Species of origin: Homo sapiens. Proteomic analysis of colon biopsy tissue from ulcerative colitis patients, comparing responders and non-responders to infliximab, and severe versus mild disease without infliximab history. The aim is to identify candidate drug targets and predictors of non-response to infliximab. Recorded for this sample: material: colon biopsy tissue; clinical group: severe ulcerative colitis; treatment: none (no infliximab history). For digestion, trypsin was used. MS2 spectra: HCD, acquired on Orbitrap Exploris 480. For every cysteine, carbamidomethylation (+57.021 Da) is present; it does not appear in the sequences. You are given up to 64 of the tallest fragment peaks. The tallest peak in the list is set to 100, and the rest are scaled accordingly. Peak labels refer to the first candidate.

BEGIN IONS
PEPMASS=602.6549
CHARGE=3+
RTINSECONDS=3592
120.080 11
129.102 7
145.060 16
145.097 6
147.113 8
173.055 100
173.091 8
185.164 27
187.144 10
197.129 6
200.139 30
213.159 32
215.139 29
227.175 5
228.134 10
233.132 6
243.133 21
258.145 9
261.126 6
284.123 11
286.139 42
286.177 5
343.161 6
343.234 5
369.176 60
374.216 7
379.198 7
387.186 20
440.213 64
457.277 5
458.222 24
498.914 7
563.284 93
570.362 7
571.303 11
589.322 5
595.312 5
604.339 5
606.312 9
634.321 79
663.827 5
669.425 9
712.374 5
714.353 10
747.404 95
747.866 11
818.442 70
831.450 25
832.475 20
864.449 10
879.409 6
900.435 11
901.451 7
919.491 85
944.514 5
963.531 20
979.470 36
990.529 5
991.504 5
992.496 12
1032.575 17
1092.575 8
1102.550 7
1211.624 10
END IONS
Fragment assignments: 213.159 b2, 185.164 a2, 900.435 y7, 747.866 y13(2+), 1211.624 y10, 714.353 y6, 606.312 y10(2+), 498.914 y13(3+), 663.827 y11(2+)
Candidate: VIVPADPTLWSTDHVR
Estimated probability: 0.90
Also possible: -
Modified residues: none | Chemical formula: C82H128N22O24 | Error: -2.4 ppm | Intensity explained: 9% | Bonds covered: 6 of 15 | Protein: Transcriptional regulator ERG (ERG, P11308) | Residues: 125-140 | Protein's organism: Homo sapiens | Order taken from the database: V1-I2, P4-A5, P7-L9, S11-R16